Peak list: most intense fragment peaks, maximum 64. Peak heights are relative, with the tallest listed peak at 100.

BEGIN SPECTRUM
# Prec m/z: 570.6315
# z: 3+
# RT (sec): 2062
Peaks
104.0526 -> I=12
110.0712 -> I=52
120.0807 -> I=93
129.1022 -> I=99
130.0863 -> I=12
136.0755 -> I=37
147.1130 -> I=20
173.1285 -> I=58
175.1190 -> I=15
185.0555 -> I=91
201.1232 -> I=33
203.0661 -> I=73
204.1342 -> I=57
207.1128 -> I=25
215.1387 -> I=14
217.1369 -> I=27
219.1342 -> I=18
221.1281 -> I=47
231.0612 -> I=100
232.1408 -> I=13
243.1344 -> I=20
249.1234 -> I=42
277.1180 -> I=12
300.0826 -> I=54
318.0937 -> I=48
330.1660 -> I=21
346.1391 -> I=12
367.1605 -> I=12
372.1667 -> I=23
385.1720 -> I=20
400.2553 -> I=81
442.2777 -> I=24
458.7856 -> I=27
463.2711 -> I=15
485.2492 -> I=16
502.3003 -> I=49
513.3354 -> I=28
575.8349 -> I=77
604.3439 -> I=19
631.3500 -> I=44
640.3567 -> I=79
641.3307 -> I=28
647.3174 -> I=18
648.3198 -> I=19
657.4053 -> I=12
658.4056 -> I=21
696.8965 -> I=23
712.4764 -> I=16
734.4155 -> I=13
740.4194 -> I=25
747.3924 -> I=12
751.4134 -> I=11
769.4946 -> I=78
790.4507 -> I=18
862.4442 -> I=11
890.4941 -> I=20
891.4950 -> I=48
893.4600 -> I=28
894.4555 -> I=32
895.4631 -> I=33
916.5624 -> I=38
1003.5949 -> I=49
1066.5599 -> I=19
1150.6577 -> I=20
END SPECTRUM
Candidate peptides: {"DDSLEFSFGAKLPVGK": "99%"}
Modifications: none | Precursor mass error: +3.2 ppm | Explained intensity: 63% | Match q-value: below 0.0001 | From protein: Beta-hexosaminidase Amuc_2136 (Amuc_2136, B2UPR7) | Precursor neutral mass: 1708.873 Da | Stretches of unproven order: A10-K11, P13-V14
Assigned peaks: y1 (147.1130), y2 (204.1342), y4 (400.2553), y5 (513.3354), y7 (712.4764), y8 (769.4946), y9 (916.5624), y9++ (458.7856), y10 (1003.5949), y10++ (502.3003), y11 (1150.6577), y11++ (575.8349), y12++ (640.3567), y13++ (696.8965), y14++ (740.4194), b2 (231.0612), b3 (318.0937), y1-H2O (129.1022), y1-NH3 (130.0863), y12-H2O++ (631.3500), b3-H2O (300.0826), a2 (203.0661), internal SL-CO (173.1285), internal SL (201.1232), internal LE-CO (215.1387), internal LE (243.1344), internal EF-CO (249.1234), internal EF (277.1180), internal SLE (330.1660), Imm-F (120.0807)

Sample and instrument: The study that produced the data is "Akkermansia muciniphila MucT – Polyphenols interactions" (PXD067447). Sample source (organism): Akkermansia muciniphila ATCC BAA-835. Experimental condition: strain: MucT (ATCC BAA-835); material: cells; medium: basal medium; treatment: vehicle control; time: 21 h. Peptides were produced with trypsin as the protease. Acquisition details: instrument Orbitrap Exploris 480, fragmentation HCD.